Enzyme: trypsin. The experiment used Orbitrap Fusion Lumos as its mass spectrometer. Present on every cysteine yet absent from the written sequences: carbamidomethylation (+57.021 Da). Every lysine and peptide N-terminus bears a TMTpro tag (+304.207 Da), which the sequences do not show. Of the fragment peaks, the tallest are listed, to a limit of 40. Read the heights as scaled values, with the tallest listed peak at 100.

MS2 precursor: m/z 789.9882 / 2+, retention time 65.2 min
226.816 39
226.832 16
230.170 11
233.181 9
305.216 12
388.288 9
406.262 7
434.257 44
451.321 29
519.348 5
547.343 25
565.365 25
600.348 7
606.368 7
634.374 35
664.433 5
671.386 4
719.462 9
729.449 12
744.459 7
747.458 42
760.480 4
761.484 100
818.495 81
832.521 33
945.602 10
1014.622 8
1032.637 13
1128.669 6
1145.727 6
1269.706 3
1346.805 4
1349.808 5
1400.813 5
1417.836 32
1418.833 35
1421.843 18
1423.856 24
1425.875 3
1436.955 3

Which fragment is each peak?
mz,ion
451.321,y1
565.365,y2
664.433,y3
761.484,y4
832.521,y5
945.602,y6
1032.637,y7
1145.727,y8
434.257,b1
547.343,b2
634.374,b3
747.458,b4
818.495,b5
1014.622,b7
1128.669,b8
744.459,y4-NH3
729.449,b4-H2O
406.262,a1
519.348,a2
719.462,a4
305.216,cleaved tag

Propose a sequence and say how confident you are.
EISLAPVNK [0.99]

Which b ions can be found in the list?
b1, b2, b3, b4, b5, b7 and b8.

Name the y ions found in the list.
y1, y2, y3, y4, y5, y6, y7 and y8.

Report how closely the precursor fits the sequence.
From the calculated m/z, 789.9892, an error of -1.2 ppm follows.